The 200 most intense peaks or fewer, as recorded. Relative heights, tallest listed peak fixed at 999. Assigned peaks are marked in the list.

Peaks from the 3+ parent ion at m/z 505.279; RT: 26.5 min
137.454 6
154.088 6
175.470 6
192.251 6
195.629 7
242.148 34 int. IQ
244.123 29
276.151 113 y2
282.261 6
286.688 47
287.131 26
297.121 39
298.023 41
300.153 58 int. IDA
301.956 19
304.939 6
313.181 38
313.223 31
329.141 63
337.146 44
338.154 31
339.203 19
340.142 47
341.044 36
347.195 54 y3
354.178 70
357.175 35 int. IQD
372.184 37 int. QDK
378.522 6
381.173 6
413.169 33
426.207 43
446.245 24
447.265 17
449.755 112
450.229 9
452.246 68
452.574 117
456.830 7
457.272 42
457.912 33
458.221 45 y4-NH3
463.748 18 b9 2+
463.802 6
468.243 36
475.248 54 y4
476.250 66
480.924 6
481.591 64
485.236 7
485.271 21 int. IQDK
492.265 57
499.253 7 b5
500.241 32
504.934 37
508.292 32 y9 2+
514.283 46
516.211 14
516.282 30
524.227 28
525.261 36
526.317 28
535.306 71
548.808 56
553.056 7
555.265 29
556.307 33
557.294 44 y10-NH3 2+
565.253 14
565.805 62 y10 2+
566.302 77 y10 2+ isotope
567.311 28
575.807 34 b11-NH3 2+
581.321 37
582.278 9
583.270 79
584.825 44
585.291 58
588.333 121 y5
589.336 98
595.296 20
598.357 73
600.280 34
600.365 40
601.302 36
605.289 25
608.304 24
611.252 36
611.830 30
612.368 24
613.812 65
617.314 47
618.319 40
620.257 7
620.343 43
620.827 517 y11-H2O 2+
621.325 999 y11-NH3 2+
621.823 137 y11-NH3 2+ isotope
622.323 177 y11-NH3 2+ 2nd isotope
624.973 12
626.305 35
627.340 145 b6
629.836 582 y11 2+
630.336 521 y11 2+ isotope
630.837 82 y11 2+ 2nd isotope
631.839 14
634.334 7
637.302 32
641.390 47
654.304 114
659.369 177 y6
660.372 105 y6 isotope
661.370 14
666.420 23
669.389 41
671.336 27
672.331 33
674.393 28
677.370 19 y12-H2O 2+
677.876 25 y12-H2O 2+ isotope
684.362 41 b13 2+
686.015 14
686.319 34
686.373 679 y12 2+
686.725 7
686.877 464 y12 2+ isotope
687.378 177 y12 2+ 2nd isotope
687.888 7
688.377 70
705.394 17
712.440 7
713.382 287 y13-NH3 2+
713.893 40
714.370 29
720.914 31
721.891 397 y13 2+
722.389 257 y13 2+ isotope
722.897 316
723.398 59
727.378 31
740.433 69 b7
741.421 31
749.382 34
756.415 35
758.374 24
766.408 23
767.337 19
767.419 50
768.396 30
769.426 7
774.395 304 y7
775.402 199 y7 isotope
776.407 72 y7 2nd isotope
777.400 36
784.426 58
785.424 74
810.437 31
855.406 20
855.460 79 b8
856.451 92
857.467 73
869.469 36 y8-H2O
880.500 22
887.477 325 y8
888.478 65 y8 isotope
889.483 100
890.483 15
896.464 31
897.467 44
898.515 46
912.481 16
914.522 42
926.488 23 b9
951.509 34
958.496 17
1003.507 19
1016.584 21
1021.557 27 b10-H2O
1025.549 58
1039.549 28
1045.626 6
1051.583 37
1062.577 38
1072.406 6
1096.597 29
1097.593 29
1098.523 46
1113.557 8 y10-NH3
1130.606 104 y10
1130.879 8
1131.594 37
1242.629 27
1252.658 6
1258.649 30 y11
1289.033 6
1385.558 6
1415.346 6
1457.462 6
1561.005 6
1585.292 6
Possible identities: {"AAIQDKIDALQAEK": "99%"}
PTMs: none
Molecular formula: C65H112N18O23
Bond coverage: 13 of 13
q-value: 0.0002
Protein match: Tapemeasure protein (22, Q9B099)
Residues: 696-709
Stretches of unproven order: none

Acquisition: This one is from Mycobacterium phage Bxb1. Highly purified mycobacteriophage Bxb1 particles were digested to identify the proteins associated with the phage particle. A single run of purified phage particles was analysed. Sample conditions: material: purified phage particles; extract: SDS lysate, S-trap tryptic digest. The proteins underwent trypsin digestion. Run on timsTOF Pro 2.